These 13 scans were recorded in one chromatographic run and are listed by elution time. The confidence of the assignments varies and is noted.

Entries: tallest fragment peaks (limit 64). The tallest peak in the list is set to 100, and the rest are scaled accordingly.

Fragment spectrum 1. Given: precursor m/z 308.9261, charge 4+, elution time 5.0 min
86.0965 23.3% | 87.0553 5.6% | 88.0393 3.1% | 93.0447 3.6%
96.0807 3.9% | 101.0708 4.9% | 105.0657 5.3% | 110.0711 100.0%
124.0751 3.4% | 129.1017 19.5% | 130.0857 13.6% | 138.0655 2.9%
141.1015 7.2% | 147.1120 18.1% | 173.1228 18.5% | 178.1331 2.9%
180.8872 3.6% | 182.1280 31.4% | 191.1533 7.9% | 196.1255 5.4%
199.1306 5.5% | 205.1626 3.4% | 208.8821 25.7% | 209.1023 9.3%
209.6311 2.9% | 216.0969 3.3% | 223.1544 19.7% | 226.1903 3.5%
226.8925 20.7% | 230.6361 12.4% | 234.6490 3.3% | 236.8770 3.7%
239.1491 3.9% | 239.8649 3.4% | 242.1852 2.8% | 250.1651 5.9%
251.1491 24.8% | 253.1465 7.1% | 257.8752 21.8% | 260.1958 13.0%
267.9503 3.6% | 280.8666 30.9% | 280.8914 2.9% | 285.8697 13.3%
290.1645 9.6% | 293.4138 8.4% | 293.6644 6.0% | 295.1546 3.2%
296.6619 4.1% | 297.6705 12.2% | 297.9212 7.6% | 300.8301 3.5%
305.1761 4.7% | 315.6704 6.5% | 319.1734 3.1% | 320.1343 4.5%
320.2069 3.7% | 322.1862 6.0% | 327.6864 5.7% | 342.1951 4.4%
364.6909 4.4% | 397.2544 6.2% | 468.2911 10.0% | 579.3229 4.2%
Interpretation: HLK(cam)NSQAHLK
Certainty: 0.70
Alternative assignments: anything else 0.30
Peak annotations: y1 147.11; y2 260.20; y3 397.25; y3 2+ 199.13; y4 468.29; y4 2+ 234.65; y6 2+ 342.20; b2 251.15; b5 2+ 319.17; y1-H2O 129.10; y1-NH3 130.09; y2-H2O 242.19; y5-NH3 579.32; y5-NH3 2+ 290.16; b3-H2O 2+ 209.63; a2 223.15; int(AH) 209.10; int(SQ) 216.10; int(AHL) 322.19; imm(L/I) 86.10; imm(N) 87.06; imm(Q) 101.07; imm(H) 110.07

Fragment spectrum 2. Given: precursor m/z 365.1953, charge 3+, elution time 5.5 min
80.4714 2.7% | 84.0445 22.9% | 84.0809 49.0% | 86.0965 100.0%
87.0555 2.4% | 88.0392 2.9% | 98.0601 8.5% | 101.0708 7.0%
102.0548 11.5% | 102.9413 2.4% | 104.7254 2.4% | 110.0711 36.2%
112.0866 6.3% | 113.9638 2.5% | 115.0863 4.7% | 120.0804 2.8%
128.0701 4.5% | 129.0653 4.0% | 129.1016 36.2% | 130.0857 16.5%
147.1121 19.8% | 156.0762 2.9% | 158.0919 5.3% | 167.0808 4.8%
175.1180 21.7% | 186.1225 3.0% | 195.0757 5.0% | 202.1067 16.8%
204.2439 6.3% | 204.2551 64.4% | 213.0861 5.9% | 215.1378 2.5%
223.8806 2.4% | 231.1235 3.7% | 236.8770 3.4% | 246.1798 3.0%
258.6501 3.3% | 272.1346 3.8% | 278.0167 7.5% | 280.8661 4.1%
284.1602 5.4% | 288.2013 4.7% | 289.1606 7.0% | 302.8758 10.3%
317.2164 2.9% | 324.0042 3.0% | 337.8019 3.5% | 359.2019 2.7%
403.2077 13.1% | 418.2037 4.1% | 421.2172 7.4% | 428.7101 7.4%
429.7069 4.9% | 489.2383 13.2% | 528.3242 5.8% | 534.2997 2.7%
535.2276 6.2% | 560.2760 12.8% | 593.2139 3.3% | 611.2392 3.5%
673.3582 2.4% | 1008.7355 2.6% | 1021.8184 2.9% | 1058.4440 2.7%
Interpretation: (+26)-EKHLAAENR
Certainty: 0.55
Alternative assignments: anything else 0.45
Peak annotations: y1 175.12; y2 289.16; y3 418.20; y4 489.24; y5 560.28; y6 673.36; b2 284.16; b3 421.22; b4 534.30; b7 2+ 403.21; y1-NH3 158.09; y2-NH3 272.13; b3-H2O 2+ 202.11; b4-H2O 2+ 258.65; a1 128.07; imm(E-H2O) 84.04; imm(K-NH3) 84.08; imm(L/I) 86.10; imm(N) 87.06; imm(E) 102.05; imm(H) 110.07; imm(R-NH3) 112.09

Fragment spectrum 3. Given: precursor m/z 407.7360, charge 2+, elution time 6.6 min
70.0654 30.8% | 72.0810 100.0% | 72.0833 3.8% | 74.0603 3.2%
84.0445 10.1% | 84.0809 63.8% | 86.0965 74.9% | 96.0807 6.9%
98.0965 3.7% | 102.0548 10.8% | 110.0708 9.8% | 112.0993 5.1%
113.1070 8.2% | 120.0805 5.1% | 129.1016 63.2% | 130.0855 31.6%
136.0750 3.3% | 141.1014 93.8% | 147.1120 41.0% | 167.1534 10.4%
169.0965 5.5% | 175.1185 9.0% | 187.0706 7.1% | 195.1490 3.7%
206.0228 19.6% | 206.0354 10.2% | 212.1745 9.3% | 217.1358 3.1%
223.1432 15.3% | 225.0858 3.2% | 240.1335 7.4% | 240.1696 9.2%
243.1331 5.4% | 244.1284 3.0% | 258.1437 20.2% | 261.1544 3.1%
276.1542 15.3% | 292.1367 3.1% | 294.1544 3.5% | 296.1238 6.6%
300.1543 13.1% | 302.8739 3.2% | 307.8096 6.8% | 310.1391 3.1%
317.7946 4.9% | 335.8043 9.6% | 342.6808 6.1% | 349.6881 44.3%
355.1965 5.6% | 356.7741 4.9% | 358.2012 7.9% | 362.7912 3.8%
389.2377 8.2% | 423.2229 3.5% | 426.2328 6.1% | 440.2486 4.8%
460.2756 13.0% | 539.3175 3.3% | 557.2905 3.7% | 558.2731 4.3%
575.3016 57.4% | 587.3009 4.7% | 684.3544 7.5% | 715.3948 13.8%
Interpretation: (+26)-AKEALEK
Certainty: 0.90
Alternative assignments: none
Peak annotations: y1 147.11; y2 276.15; y3 389.24; y4 460.28; b3 355.20; b4 426.23; b5 539.32; y1-H2O 129.10; y1-NH3 130.09; y2-H2O 258.14; b5-H2O 2+ 261.15; a1 70.07; imm(E-H2O) 84.04; imm(K-NH3) 84.08; imm(L/I) 86.10; imm(E) 102.05

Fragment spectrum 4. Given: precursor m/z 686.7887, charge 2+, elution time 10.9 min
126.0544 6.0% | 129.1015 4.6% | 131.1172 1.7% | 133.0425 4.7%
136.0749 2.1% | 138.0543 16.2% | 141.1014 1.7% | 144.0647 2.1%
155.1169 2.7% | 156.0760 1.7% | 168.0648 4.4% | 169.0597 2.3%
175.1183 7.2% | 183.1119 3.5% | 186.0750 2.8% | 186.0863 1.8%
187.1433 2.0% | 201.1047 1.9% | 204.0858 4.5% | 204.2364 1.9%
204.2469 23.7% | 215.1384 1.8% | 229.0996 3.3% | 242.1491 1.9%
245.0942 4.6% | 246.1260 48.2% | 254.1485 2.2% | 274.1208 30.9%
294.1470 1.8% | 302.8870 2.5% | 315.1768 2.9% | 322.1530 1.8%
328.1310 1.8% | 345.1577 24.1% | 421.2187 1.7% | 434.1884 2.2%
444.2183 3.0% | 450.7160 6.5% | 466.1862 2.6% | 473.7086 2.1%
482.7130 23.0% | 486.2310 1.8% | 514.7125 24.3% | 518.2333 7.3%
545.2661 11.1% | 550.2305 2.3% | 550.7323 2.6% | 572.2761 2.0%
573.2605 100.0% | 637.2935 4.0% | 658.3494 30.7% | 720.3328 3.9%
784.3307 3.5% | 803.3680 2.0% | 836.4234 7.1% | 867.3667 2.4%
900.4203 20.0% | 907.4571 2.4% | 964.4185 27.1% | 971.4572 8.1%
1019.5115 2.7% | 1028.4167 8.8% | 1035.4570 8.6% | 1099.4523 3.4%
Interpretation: C(cam)LAPM(diox)MSEVM(ox)R
Certainty: 0.60
Alternative assignments: C(cam)LAPMM(diox)SEVM(ox)R 0.30
Peak annotations for the leading candidate: y1 175.12; y2 322.15; y3 421.22; y5 637.29; y7 2+ 466.19; y8 1028.42; y8 2+ 514.71; y9 1099.45; y9 2+ 550.23; b2 274.12; b3 345.16; y7-CH4SO 867.37; y7-CH4SO 2+ 434.19; y8-CH4SO 964.42; y8-CH4SO 2+ 482.71; y9-CH4SO 1035.46; y9-CH4SO 2+ 518.23; a1 133.04; a2 246.13; y9 2+ isotope 550.73

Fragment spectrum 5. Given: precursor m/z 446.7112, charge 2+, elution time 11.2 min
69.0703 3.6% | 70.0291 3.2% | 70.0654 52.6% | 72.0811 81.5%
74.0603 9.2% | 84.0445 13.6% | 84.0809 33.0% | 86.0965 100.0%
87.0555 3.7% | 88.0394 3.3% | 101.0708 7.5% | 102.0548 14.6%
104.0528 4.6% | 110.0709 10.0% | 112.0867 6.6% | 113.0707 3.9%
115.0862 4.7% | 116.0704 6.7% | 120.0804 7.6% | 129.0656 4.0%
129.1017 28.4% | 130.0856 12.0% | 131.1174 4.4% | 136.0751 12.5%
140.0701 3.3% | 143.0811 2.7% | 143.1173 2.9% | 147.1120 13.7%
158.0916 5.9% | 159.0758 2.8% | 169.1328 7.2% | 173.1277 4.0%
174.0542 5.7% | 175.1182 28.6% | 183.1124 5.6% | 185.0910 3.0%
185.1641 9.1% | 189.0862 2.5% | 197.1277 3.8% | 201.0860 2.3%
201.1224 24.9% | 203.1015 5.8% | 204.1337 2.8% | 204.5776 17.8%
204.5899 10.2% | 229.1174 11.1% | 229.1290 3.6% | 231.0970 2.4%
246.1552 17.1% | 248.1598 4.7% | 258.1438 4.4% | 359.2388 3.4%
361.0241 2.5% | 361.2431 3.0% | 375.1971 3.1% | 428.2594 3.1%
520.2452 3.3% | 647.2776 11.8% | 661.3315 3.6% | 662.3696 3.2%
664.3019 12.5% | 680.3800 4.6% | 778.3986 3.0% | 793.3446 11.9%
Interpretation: VEW(diox)AEAR
Certainty: 0.90
Alternative assignments: none
Peak annotations: y1 175.12; y2 246.16; y3 375.20; y5 664.30; y6 793.34; b2 229.12; y1-NH3 158.09; y2-NH3 229.13; a2 201.12; imm(V) 72.08; imm(E-H2O) 84.04; imm(E) 102.05; imm(R-NH3) 112.09

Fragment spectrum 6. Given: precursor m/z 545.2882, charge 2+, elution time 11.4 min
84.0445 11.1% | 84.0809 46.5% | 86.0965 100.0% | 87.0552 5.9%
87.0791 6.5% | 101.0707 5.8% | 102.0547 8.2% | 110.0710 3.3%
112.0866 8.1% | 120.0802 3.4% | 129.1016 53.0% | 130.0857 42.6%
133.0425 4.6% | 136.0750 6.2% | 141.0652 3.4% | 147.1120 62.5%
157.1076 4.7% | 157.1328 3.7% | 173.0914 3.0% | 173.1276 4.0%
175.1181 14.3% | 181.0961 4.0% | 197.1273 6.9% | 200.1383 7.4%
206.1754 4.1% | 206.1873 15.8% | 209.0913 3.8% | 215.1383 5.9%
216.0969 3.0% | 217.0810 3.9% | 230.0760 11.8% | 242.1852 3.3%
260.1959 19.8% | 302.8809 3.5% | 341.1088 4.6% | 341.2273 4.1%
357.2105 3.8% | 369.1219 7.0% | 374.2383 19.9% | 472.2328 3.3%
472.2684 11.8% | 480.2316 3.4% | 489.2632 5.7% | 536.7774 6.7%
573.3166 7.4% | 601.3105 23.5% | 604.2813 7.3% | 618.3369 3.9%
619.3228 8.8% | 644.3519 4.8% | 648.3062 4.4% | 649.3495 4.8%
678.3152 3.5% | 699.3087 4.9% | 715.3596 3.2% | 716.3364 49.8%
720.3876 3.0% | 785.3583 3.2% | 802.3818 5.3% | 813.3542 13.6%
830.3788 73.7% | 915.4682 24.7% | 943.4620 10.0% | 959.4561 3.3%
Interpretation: RLAMEN(deam)NIK
Certainty: 0.99
Alternative assignments: none
Peak annotations: y1 147.11; y2 260.20; y3 374.24; y4 489.26; b3 341.23; b4 472.27; b5 601.31; b6 716.34; b7 830.38; b8 943.46; b8 2+ 472.23; y1-H2O 129.10; y1-NH3 130.09; y2-H2O 242.19; y3-NH3 357.21; b6-NH3 699.31; b7-NH3 813.35; a5 573.32; a7 802.38; a8 915.47; precursor-NH3 2+ 536.78; int(N(deam)N) 230.08; imm(E-H2O) 84.04; imm(K-NH3) 84.08; imm(L/I) 86.10; imm(N) 87.06; imm(E) 102.05; imm(R-NH3) 112.09

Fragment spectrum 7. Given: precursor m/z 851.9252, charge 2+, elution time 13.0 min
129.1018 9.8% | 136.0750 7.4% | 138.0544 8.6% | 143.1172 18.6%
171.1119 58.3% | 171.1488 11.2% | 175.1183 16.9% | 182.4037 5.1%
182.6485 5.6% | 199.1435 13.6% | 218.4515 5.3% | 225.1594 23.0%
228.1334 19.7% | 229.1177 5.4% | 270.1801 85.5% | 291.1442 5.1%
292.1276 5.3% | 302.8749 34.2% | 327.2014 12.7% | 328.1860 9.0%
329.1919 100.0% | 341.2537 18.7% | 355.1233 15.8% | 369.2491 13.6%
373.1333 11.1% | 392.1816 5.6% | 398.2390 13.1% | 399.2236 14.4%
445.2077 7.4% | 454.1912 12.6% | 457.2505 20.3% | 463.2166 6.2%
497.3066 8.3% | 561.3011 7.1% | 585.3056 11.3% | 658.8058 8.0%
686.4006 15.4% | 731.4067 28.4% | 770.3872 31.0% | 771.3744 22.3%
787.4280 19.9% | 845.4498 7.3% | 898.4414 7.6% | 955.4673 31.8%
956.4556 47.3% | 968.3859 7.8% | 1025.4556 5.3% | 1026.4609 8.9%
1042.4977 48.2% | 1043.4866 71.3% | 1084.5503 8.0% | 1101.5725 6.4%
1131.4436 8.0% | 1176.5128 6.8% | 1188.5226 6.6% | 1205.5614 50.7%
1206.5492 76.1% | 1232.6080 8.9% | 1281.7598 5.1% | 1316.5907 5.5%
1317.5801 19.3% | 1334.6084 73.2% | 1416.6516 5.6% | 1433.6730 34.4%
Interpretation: VAVVQYSGQGQ(deam)QQPGR
Certainty: 0.20
Alternative assignments: VAVVQYSGQ(deam)GQQQPGR 0.20; anything else 0.60
Peak annotations for the leading candidate: y1 175.12; y3 329.19; y4 457.25; y5 585.31; y7 771.37; y9 956.46; y10 1043.49; y11 1206.55; y12 1334.61; y13 1433.67; b2 171.11; b3 270.18; b4 369.25; b5 497.31; y10-NH3 1026.46; y11-H2O 1188.52; y12-H2O 1316.59; y12-NH3 1317.58; y12-H2O 2+ 658.81; y13-NH3 1416.65; a2 143.12; a4 341.25; int(VV-CO) 171.15; int(VV) 199.14; int(VQ) 228.13; int(QY) 292.13; int(VVQ) 327.20; int(AVVQ) 398.24; imm(Y) 136.08

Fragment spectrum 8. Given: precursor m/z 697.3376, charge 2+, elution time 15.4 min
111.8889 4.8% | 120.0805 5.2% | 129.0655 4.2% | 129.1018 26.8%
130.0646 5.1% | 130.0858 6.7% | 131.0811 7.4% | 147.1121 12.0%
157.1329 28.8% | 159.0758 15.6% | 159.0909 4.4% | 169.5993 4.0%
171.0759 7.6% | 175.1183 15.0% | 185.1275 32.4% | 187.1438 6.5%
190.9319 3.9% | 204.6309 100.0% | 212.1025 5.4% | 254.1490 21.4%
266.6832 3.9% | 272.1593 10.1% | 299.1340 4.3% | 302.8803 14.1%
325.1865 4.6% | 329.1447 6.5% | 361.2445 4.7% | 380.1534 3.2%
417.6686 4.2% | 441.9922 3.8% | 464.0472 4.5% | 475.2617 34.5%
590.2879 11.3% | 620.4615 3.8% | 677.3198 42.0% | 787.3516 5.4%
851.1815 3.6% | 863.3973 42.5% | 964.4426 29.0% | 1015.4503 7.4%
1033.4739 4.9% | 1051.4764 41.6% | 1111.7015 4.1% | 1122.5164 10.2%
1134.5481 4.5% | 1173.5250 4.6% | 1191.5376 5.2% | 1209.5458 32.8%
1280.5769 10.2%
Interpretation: IASASTWSDGGSVR
Certainty: 0.99
Alternative assignments: none
Peak annotations: y1 175.12; y5 475.26; y6 590.29; y7 677.32; y8 863.40; y9 964.44; y10 1051.48; y11 1122.52; y12 1209.55; y13 1280.58; b2 185.13; b3 272.16; y12-H2O 1191.54; b3-H2O 254.15; b4-H2O 325.19; b11-H2O 1015.45; a2 157.13; int(AS-CO) 131.08; int(AS) 159.08; imm(W) 159.09

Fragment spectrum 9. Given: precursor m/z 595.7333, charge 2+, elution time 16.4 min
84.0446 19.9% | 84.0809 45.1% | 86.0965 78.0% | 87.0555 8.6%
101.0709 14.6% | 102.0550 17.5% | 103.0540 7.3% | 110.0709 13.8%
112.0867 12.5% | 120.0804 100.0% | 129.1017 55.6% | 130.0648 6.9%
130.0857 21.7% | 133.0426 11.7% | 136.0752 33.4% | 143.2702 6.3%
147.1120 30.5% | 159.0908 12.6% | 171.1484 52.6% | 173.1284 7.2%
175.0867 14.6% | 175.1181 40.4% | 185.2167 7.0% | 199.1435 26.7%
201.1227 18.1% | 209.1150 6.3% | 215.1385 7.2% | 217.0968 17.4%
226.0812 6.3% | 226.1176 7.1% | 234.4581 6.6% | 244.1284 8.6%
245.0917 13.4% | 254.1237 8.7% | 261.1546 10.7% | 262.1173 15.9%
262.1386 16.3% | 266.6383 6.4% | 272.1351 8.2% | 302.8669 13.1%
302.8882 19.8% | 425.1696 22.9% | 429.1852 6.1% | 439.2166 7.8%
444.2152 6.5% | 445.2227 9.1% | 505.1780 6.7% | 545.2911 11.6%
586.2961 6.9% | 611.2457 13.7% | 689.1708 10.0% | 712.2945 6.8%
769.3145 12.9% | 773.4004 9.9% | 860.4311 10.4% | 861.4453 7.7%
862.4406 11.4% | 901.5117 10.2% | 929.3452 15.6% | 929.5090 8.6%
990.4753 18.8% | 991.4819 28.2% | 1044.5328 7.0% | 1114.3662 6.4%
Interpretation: FNC(cam)GTWM(diox)DK
Certainty: 0.85
Alternative assignments: FNC(cam)GTW(diox)MDK 0.05
Peak annotations for the leading candidate: y1 147.11; y2 262.14; y3 425.17; y4 611.25; y5 712.29; y6 769.31; b2 262.12; y1-H2O 129.10; y1-NH3 130.09; y2-H2O 244.13; b2-NH3 245.09; imm(K-NH3) 84.08; imm(N) 87.06; imm(F) 120.08; imm(C(cam)) 133.04; imm(W) 159.09

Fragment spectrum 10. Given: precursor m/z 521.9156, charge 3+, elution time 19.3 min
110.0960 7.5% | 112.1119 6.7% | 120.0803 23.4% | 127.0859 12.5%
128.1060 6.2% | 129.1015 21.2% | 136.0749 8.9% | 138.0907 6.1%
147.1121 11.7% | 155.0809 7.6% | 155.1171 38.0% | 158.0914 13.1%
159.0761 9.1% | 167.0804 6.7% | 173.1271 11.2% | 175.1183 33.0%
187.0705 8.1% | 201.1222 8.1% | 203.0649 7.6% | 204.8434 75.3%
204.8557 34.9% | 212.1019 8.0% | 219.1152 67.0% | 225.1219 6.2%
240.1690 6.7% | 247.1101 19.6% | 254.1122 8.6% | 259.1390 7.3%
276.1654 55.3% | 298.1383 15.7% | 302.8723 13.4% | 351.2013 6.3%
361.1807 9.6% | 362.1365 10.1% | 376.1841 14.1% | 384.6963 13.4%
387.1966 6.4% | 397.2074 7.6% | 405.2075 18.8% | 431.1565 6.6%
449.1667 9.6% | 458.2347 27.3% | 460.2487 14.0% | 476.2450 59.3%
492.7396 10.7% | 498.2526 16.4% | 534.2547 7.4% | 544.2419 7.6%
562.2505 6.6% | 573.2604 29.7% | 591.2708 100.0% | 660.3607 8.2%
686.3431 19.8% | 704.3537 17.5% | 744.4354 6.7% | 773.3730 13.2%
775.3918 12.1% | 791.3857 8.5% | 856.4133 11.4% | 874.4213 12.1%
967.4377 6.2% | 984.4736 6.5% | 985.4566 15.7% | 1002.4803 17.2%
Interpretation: M(ox)VDSLQT(-h2o)SLDAETR
Certainty: 0.75
Alternative assignments: M(ox)VDSLQTS(-h2o)LDAETR 0.15; anything else 0.10
Peak annotations for the leading candidate: y1 175.12; y2 276.17; y3 405.21; y4 476.25; y5 591.27; y6 704.35; y7 791.39; y8 874.42; y9 1002.48; b2 247.11; b3 362.14; b4 449.17; b5 562.25; y1-NH3 158.09; y2-NH3 259.14; y3-H2O 387.20; y4-H2O 458.23; y5-H2O 573.26; y6-H2O 686.34; y7-H2O 773.37; y8-H2O 856.41; y9-H2O 984.47; y9-NH3 985.46; y9-H2O 2+ 492.74; b3-CH4SO 298.14; b4-H2O 431.16; b5-CH4SO 498.25; b5-H2O 544.24; a2 219.12; a5 534.25; int(DA-CO) 159.08; int(SL-CO) 173.13; int(DA) 187.07; int(SL) 201.12; int(DS) 203.06; int(QT(-h2o)) 212.10

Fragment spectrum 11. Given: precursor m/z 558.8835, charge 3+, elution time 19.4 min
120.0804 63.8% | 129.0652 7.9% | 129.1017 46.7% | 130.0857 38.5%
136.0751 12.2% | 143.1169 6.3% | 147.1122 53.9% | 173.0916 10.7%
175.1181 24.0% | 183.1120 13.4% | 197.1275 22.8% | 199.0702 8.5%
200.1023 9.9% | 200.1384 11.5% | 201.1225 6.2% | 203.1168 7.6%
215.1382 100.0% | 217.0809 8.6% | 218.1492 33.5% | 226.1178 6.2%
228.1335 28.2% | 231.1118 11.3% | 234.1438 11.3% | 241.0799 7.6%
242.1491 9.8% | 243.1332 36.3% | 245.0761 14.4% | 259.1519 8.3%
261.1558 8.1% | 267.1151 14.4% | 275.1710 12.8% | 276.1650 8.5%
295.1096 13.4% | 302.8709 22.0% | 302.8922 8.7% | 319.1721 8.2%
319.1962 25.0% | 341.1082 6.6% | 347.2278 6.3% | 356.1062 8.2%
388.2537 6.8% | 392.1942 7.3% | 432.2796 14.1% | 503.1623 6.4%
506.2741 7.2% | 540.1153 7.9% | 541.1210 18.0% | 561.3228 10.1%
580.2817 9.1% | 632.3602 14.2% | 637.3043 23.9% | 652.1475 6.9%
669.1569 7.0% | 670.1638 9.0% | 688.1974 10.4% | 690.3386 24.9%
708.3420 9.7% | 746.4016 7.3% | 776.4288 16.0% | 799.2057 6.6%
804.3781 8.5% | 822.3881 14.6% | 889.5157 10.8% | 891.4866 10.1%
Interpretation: LEDEEEMNAELTAK and an iron(III) ion in place of three protons (+52.911 Da), position not fixed by the fragments
Certainty: 0.90
Alternative assignments: none
Peak annotations: y1 147.11; y2 218.15; y3 319.20; y4 432.28; y5 561.32; y6 632.36; y7 746.40; b2 243.13; b4 540.12; b5 669.16; y1-H2O 129.10; y1-NH3 130.09; y2-H2O 200.14; y2-NH3 201.12; a2 215.14

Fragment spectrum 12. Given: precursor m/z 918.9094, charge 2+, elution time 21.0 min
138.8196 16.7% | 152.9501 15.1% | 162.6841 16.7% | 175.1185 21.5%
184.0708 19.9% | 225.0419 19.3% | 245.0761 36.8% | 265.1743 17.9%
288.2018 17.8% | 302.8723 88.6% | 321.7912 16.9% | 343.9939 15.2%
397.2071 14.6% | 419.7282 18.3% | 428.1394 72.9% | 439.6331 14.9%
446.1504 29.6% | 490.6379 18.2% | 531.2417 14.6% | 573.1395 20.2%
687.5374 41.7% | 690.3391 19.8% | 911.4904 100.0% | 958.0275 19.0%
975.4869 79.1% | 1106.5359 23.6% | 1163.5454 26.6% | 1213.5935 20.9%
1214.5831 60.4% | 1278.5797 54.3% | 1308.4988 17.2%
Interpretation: DENSIN(deam)GMPNM(ox)TVELR
Certainty: 0.90
Alternative assignments: none
Peak annotations: y1 175.12; y2 288.20; y8 975.49; y9 1106.54; y10 1163.55; y11 1278.58; b2 245.08; b4 446.15; y8-CH4SO 911.49; y11-CH4SO 1214.58; b4-H2O 428.14

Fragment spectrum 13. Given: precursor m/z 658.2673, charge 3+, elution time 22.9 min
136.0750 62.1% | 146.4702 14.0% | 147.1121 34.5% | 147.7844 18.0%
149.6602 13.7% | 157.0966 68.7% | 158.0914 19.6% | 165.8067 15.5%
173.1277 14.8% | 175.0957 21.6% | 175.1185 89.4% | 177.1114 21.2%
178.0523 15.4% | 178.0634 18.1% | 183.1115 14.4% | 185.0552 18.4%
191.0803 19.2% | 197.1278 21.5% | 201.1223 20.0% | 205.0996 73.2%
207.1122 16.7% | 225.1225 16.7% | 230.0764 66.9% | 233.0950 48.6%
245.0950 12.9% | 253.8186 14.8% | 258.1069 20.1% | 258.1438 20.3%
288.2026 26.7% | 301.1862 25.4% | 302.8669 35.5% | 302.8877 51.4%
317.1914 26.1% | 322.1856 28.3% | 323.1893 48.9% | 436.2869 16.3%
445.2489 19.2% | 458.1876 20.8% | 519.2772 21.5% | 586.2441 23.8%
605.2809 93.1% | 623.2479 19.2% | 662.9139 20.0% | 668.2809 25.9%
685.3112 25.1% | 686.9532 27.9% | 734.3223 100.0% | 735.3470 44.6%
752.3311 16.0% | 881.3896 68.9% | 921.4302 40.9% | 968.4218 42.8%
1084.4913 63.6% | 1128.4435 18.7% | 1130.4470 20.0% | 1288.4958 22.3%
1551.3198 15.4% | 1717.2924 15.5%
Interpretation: NN(deam)VEQVC(cam)C(cam)SFEC(cam)QAAR
Certainty: 0.70
Alternative assignments: N(deam)NVEQVC(cam)C(cam)SFEC(cam)QAAR 0.25
Peak annotations for the leading candidate: y1 175.12; y3 317.19; y4 445.25; y5 605.28; y6 734.32; y7 881.39; y8 968.42; y9 1128.44; b2 230.08; b4 458.19; b5 586.24; b6 685.31; y1-NH3 158.09; b6-NH3 668.28

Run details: The sample was obtained from Mus musculus. The proteins had been digested by trypsin. For these measurements the instrument was Q Exactive and fragmentation was done by HCD.